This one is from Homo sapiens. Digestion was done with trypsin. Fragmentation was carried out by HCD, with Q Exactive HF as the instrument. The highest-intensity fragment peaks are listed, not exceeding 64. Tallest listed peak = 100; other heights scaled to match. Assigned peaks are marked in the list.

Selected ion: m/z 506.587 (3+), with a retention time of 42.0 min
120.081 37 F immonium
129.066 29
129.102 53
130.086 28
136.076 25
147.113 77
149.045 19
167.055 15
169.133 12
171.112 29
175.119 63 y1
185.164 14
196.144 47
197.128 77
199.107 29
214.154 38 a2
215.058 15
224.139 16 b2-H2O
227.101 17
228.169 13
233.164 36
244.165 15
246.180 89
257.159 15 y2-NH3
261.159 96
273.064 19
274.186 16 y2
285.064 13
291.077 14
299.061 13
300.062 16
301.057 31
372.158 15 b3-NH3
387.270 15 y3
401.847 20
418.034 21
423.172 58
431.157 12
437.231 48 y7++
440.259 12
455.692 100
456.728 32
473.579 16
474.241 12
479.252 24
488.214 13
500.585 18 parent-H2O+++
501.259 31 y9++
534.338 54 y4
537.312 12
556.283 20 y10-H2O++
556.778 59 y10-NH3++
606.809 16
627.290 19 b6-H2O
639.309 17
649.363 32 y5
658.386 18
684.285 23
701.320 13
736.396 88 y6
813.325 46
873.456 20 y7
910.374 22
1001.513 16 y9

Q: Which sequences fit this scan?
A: QIM[Oxidation]QGAHSDFIVR
Confidence in the match: almost certain

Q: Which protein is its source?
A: cGMP-dependent protein kinase 1 (PRKG1, Q13976), residues 411 to 423.

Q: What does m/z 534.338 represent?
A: It is y4 at m/z 534.338: the last 4 residues (FIVR), charge 1+.

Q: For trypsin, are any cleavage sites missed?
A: Missed cleavages: none.